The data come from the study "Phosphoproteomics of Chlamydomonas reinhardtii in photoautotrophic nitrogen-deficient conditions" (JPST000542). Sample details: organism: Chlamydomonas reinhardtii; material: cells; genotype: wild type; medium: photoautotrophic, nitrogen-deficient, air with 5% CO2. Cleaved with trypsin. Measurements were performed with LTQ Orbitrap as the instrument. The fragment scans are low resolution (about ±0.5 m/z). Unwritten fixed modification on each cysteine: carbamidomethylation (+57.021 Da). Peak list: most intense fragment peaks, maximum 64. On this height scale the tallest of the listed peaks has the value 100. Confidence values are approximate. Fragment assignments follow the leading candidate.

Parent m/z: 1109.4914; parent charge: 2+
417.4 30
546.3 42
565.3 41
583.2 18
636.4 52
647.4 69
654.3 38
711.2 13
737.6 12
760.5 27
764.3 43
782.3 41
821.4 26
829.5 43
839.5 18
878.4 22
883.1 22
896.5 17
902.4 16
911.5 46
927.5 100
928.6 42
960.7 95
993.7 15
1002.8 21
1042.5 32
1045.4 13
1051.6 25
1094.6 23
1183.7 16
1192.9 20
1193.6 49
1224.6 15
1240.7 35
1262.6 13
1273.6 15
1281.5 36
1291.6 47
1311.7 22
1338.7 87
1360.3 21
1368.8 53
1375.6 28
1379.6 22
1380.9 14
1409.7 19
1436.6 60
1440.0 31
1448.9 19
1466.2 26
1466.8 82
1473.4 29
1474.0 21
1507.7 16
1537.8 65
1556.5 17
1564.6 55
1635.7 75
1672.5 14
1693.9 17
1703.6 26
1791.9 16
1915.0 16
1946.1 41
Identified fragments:
| m/z | ion |
|---|---|
| 417.4 | y3 +LER |
| 546.3 | y4 +E |
| 647.4 | y5 +T |
| 760.5 | y6 +L |
| 927.5 | y7 +S(ph) |
| 1379.6 | y11 |
| 1436.6 | y12 +G |
| 1507.7 | y13 +A |
| 1564.6 | y14 +G |
| 1635.7 | y15 +A |
| 1791.9 | y17 +GV |
| 960.7 | y19²⁺ +GA |
| 583.2 | b8 |
| 654.3 | b9 +A |
| 711.2 | b10 +G |
| 782.3 | b11 +A |
| 839.5 | b12 +G |
| 896.5 | b13 +G |
| 1291.6 | b16 +S(ph)EV |
| 1672.5 | b19 +S(ph)LT |
| 1915.0 | b21 +EL |
| 829.5 | y7-H3PO4 |
| 1224.6 | y10-H3PO4 |
| 1281.5 | y11-H3PO4 |
| 1338.7 | y12-H3PO4 |
| 1409.7 | y13-H3PO4 |
| 1466.8 | y14-H3PO4 |
| 1537.8 | y15-H3PO4 |
| 1693.9 | y17-H3PO4 |
| 883.1 | y18-H3PO4²⁺ |
| 911.5 | y19-H3PO4²⁺ |
| 565.3 | b8-H2O |
| 636.4 | b9-H2O |
| 764.3 | b11-H2O |
| 821.4 | b12-H2O |
| 878.4 | b13-H2O |
| 1094.6 | b15-H3PO4 |
| 1193.6 | b16-H3PO4 |
| 1273.6 | b16-H2O |
| 1703.6 | b20-H3PO4 |
| 1946.1 | b22-H3PO4 |
| 1045.4 | b14-H2O or y21²⁺ |
| 928.6 | y7 M+1 |
Likeliest peptide: AGAVGAGVAGAGGS(ph)EVS(ph)LTELER (fairly high, 90%); else AGAVGAGVAGAGGS(ph)EVSLT(ph)ELER (very low, 10%)
Formula: C85H146N26O39P2
Theoretical neutral mass: 2216.9716 Da
Matched intensity: 77%
Bond coverage: 14 of 22
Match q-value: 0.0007
Observed mass: 2216.968 Da